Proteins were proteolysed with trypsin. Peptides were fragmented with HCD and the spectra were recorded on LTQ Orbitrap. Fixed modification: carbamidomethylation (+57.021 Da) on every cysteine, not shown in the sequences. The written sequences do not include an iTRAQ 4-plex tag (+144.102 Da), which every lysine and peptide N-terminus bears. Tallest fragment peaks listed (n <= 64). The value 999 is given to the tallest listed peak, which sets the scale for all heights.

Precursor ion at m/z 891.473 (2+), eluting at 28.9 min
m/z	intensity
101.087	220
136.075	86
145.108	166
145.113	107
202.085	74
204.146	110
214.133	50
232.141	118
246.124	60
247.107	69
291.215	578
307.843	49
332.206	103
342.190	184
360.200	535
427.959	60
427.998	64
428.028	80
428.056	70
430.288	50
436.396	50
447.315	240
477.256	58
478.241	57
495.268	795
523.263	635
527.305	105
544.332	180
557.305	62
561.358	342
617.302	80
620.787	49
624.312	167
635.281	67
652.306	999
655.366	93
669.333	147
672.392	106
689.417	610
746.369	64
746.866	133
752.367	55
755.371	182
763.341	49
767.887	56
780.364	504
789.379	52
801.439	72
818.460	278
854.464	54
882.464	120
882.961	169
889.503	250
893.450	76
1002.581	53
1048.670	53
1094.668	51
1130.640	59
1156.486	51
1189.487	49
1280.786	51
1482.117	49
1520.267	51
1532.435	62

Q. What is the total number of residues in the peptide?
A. Residues: 12.

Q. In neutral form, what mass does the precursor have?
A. 1780.931 Da, found by subtracting 1.00728 from the m/z and multiplying the difference by 2.

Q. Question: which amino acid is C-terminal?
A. Lysine, K.

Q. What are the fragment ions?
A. 291.215 y1; 447.315 y2; 561.358 y3; 689.417 y4; 818.460 y5; 889.503 y6; 1002.581 y7; 1130.640 y8; 232.141 b1; 360.200 b2; 523.263 b3; 652.306 b4; 780.364 b5; 893.450 b6; 746.369 b11^2; 430.288 y2-NH3; 544.332 y3-NH3; 672.392 y4-NH3; 801.439 y5-NH3; 557.305 y8-NH3^2; 342.190 b2-H2O; 635.281 b4-NH3; 763.341 b5-NH3; 204.146 a1; 332.206 a2; 495.268 a3; 624.312 a4; 752.367 a5; 882.464 precursor-H2O^2; 882.961 precursor-NH3^2; 136.075 immonium Y; 145.108 cleaved tag

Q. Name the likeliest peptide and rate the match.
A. {"SQYEQLAEQNRK": "99%"}

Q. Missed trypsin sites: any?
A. Cleavage did not occur after R11; the total is 1.

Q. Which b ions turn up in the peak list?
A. b1, b2, b3, b4, b5, b6 and b11.

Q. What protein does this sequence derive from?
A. Keratin, type I cytoskeletal 10 (KRT10, P13645), residues 323 to 334.